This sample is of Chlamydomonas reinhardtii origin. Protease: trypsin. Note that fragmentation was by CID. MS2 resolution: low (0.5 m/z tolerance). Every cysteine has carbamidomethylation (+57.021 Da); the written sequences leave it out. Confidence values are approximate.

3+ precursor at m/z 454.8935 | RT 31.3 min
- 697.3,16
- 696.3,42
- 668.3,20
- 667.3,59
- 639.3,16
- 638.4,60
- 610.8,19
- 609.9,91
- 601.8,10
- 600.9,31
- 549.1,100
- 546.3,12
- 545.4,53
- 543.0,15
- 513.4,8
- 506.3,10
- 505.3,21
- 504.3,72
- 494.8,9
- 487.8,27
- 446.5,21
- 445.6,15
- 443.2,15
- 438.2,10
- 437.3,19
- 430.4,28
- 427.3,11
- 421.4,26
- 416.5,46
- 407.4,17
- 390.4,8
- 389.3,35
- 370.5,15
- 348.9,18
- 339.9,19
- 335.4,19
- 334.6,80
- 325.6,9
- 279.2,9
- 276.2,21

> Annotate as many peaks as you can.
276.2 y2 +TR, 389.3 y3 +L, 504.3 y4 +D, 667.3 y5 +Y, 494.8 y8 2+ +HAL, 545.4 y9 2+ +T, 609.9 y10 2+ +E, 638.4 y11 2+ +G, 696.3 b7, 348.9 b7 2+, 430.4 b8 2+ +Y, 487.8 b9 2+ +D, 339.9 b7-H2O 2+, 421.4 b8-H2O 2+, 390.4 y3 isotope, 505.3 y4 isotope, 668.3 y5 isotope, 697.3 b7 isotope

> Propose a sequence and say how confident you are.
SGETHALYDLTR, probability 99%

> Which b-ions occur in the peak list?
b7, b8 and b9.

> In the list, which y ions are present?
y2, y3, y4, y5, y8, y9, y10 and y11.

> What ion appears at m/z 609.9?
The ion y10 2+ accounts for m/z 609.9: the last 10 residues (ETHALYDLTR), charge 2+.

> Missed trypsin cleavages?
No site was missed.